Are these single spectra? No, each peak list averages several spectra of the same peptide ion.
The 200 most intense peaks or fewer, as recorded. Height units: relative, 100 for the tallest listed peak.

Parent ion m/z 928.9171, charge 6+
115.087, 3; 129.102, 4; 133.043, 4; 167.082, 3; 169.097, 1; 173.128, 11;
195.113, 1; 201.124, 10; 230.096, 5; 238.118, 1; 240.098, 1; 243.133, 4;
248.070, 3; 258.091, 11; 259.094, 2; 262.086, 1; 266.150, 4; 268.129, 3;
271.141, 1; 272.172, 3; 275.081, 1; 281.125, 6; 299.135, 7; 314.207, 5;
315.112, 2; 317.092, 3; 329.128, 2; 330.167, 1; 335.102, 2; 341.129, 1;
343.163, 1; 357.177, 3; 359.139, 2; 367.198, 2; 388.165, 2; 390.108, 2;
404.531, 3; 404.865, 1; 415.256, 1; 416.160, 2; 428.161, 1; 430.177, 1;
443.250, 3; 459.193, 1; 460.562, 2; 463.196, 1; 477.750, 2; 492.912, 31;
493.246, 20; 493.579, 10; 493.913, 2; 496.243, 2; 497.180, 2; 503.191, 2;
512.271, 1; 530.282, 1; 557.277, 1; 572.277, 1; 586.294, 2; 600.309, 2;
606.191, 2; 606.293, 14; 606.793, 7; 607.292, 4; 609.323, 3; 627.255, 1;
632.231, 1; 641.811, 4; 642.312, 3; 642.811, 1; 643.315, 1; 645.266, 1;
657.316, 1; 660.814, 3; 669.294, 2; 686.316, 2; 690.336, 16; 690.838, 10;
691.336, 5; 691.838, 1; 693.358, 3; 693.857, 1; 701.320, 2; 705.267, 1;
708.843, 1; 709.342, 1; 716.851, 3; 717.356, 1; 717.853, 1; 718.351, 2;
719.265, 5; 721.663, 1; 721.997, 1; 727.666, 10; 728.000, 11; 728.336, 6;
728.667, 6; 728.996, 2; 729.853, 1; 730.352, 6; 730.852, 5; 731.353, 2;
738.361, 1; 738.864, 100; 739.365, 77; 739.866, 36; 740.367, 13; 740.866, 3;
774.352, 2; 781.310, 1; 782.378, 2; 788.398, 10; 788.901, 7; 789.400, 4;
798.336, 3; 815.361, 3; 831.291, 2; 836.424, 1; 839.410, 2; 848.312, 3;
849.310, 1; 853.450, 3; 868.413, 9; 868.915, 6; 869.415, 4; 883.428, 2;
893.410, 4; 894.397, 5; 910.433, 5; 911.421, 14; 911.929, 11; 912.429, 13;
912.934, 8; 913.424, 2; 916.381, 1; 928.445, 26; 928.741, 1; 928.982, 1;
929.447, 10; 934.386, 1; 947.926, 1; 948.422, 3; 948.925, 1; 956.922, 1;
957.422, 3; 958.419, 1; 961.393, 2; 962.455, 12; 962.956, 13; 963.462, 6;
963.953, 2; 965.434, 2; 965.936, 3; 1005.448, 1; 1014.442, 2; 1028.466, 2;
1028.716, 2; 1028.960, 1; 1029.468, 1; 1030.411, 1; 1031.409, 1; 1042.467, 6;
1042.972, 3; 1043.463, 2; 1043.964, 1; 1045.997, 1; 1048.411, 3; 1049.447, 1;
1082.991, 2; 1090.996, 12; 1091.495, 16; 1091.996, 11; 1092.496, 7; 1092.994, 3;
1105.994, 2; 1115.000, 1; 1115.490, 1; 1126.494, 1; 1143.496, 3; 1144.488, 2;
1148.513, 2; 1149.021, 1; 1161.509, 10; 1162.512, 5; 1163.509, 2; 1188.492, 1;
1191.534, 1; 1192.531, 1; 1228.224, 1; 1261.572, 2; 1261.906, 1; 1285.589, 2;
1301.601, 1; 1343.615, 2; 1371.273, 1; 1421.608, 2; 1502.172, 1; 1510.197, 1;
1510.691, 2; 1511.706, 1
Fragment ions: y13^2+ 738.86 | y13^2+ 13C 739.37 | y13^2+ 13C2 739.87 | y13^3+ 492.91 | y13^3+ 13C 493.25 | y19^2+ 13C 1091.50 | y12^2+ 690.34 | y10^2+ 606.29 | y13^2+ 13C3 740.37 | y17^2+ 13C 962.96 | y19^2+ 1091.00 | y17^2+ 962.46 | y19^2+ 13C2 1092.00 | y19^3+ 13C 728.00 | a2 173.13 | int. PC[Carbamidomethyl] 258.09 | y19^3+ 727.67 | y13^3+ 13C2 493.58 | y12^2+ 13C 690.84 | b10 1161.51 | b2 201.12 | y14^2+ 788.40 | y15^2+ 868.41 | y10^2+ 13C 606.79 | y14^2+ 13C 788.90 | y19^2+ 13C3 1092.50 | int. PSN 299.14 | y19^3+ 13C2 728.34 | y15^2+ 13C 868.92 | y19^3+ 13C3 728.67 | y18^2+ 1042.47 | y13-17^2+ 730.35 | y17^2+ 13C2 963.46 | int. PSN-18 281.13 | b3 314.21 | y13-17^2+ 13C 730.85 | int. PC[Carbamidomethyl]-28 230.10 | y12^2+ 13C2 691.34 | b10 13C 1162.51 | y11^2+ 641.81 | imm C(cam) 133.04 | int. LE 243.13 | y10^2+ 13C2 607.29 | y14^2+ 13C2 789.40 | y15^2+ 13C2 869.42 | int. PPA 266.15 | int. C[Carbamidomethyl]S 248.07 | b4 443.25 | y2 272.17 | y10^3+ 404.53 | b10-18 1143.50 | y11^2+ 13C 642.31 | y18^2+ 13C 1042.97 | y7 853.45 | y18^2+ 13C2 1043.46 | int. PC[Carbamidomethyl]T 359.14 | y13^3+ 13C3 493.91 | y12^3+ 460.56 | y27^2+ 13C 1510.69 | int. DC[Carbamidomethyl]N 390.11 | int. PC[Carbamidomethyl] 13C 259.09 | y17^2+ 13C3 963.95 | b10-18 13C 1144.49 | int. DC[Carbamidomethyl]NL 503.19 | int. GPC[Carbamidomethyl] 315.11 | int. PC[Carbamidomethyl]A 329.13 | int. PC[Carbamidomethyl]LSNP 669.29 | b7 774.35 | y13-17^2+ 13C2 731.35 | int. C[Carbamidomethyl]NL 388.17 | b10 13C2 1163.51 | y8^2+ 477.75 | int. PP 195.11 | y13-18^2+ 729.85 | b5-18 512.27 | int. PC[Carbamidomethyl]AT 430.18 | b8 934.39 | int. PSNPC[Carbamidomethyl]A 627.26 | y27^2+ 1510.20 | int. LES 330.17 | y10^3+ 13C 404.87 | y7-17 836.42 | int. PC[Carbamidomethyl]TSC[Carbamidomethyl]V 705.27 | y18^2+ 13C3 1043.96 | b5 530.28 | b8-18 916.38 | int. PC[Carbamidomethyl]ATTN 645.27 | int. PC[Carbamidomethyl]T-18 341.13 | y12^2+ 13C3 691.84 | int. C[Carbamidomethyl]T 262.09 | y21^2+ 1191.53 | y11^2+ 13C3 643.32 | y11^2+ 13C2 642.81 | b9-18 1030.41 | int. PA 169.10 | a4 415.26 | int. C[Carbamidomethyl]N 275.08 | b9-18 13C 1031.41
Putative peptide: SLLESEDC[Carbamidomethyl]NLPSNPC[Carbamidomethyl]ATTNAC[Carbamidomethyl]SKPIGPC[Carbamidomethyl]LSNPC[Carbamidomethyl]TSC[Carbamidomethyl]VPPAPC[Carbamidomethyl]TPC[Carbamidomethyl]APRPR [fairly high, 90%]
Modified residues: carbamidomethylation on C8, carbamidomethylation on C15, carbamidomethylation on C21, carbamidomethylation on C28, carbamidomethylation on C33, carbamidomethylation on C36, carbamidomethylation on C42 and carbamidomethylation on C45
Monoisotopic mass: 5567.4587 Da
Backbone bonds with an ion: 21 of 49
Organism: Homo sapiens

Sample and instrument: The sample was sourced from Homo sapiens. MS/MS fragmentation: HCD.